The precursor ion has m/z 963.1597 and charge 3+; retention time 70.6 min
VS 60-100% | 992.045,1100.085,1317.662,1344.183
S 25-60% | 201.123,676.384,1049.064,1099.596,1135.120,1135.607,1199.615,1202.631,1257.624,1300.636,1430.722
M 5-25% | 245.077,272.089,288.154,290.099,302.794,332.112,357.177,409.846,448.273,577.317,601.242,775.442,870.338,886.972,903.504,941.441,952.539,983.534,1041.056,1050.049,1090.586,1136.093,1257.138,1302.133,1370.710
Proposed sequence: SLSSDEATNPISRVLN(+0.98)GNQQVVETSLK (99%)
PTMs: deamidation on N16 | Matched intensity: 71% | Protein: FMR1-interacting protein NUFIP2 (Nufip2, Q5F2E7) | Residues: 111-137
Marked peaks: y4 at 448.273, y5 at 577.317, y6 at 676.384, y7 at 775.442, y8 at 903.504, y11 at 1202.631, y12 at 1317.662, y13 at 1430.722, y16²⁺ at 886.972, y18²⁺ at 992.045, y19²⁺ at 1049.064, y20²⁺ at 1099.596, y21²⁺ at 1135.120, y22²⁺ at 1199.615, y23²⁺ at 1257.138, y24²⁺ at 1300.636, y25²⁺ at 1344.183, b2 at 201.123, b3 at 288.154, y18-NH3²⁺ at 983.534, y20-H2O²⁺ at 1090.586, b4-H2O at 357.177, b6-H2O at 601.242, int(DE) at 245.077, int(SSD) at 290.099

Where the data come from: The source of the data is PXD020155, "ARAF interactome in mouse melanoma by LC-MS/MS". Sample organism: Mus musculus. Recorded for this sample: strain: NRAS-mutated mouse melanoma cells; material: cultured melanoma cells; medium: HAM F-12 with 10% fetal bovine serum; extract: anti-ARAF immunoprecipitation, on-bead tryptic digest. The proteins were cleaved with trypsin. Tandem mass spectra were obtained on Q Exactive HF-X by means of HCD fragmentation.